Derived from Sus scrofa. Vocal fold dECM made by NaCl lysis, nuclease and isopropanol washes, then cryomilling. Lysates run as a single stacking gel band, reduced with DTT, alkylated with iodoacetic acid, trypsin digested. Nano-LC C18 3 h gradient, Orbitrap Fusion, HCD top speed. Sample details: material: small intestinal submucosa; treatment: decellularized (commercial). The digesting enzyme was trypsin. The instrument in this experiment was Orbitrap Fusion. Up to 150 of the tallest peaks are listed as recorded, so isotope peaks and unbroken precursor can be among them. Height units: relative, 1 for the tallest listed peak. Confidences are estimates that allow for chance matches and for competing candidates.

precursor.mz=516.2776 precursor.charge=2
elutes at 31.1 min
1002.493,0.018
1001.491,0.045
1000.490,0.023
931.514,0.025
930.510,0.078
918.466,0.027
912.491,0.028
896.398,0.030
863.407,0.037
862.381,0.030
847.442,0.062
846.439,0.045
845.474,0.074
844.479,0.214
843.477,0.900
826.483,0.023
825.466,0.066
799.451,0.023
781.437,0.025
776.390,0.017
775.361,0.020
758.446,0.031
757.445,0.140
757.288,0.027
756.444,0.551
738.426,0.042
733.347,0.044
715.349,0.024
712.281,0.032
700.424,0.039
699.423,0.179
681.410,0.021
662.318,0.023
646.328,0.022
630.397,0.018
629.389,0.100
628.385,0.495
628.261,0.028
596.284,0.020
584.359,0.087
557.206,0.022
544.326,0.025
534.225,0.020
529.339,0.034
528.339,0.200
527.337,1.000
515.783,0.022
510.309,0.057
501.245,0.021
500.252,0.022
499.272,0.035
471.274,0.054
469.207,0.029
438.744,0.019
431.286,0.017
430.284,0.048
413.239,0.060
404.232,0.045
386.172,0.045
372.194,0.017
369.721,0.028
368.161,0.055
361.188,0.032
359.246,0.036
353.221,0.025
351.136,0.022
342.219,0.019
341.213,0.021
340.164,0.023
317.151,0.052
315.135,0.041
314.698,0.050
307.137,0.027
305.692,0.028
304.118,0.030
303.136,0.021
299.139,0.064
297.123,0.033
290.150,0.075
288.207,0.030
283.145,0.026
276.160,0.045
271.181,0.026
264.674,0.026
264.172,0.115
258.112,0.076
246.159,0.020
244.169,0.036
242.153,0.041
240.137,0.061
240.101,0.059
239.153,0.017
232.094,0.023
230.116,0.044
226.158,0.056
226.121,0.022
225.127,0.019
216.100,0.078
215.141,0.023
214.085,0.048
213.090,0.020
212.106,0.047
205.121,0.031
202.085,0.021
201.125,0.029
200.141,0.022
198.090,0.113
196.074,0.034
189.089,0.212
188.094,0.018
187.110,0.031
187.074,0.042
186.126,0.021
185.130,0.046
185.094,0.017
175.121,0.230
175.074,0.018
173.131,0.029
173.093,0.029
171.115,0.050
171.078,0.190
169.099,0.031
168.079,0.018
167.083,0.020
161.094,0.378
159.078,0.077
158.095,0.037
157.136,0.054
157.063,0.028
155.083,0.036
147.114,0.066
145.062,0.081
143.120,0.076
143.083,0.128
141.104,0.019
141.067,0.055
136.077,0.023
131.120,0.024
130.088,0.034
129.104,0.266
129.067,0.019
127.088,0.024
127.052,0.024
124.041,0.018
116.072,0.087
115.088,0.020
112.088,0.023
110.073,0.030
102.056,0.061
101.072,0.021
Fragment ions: y1 175.121; y2 288.207; y3 359.246; y4 430.284; y5 527.337; y5^2 264.172; y6 628.385; y6^2 314.698; y7 699.423; y8 756.444; y9 843.477; y10 930.510; b2 189.089; y1-NH3 158.095; y2-NH3 271.181; y5-NH3 510.309; y6-H2O^2 305.692; y7-H2O 681.410; y7-H2O^2 341.213; y8-H2O^2 369.721; y9-H2O 825.466; y9-H2O^2 413.239; b2-H2O 171.078; b3-H2O 258.112; b4-H2O 315.135; b5-H2O 386.172; a2 161.094; internal-GA-CO 101.072; internal-AA-CO 115.088; internal-SG-H2O 127.052; internal-GA 129.067; internal-PA-CO 141.104; internal-AA 143.083; internal-SG 145.062; internal-AT-H2O 155.083; internal-SS-H2O 157.063; internal-AI-CO 157.136; internal-PA 169.099; internal-AT 173.093; internal-SS 175.074; internal-AI 185.130; internal-SGA-H2O 198.090; internal-GAT-H2O 212.106; internal-SSG-H2O 214.085; internal-SGA 216.100; internal-GAT 230.116; internal-SSG 232.094; internal-PAA 240.137; internal-SSGA 303.136; internal-SGAT 317.151; internal-PAAI 353.221; R-NH3 immonium 112.088; y5^2 13C 264.674; y4 13C 431.286; y5 13C 528.339; y5 13C2 529.339; y6 13C 629.389; y6 13C2 630.397; y7 13C 700.424; y8 13C 757.445; y8 13C2 758.446; y9 13C 844.479; y10 13C 931.514
Candidate peptides:
* TSSGATPAAIR (99%)
Mods: none | Molecular formula: C42H74N14O16 | Precursor mass error: -0.1 ppm | Intensity explained: 68% | Bond coverage: 10 of 10 | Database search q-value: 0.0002 | Order not fixed by the main ion series: none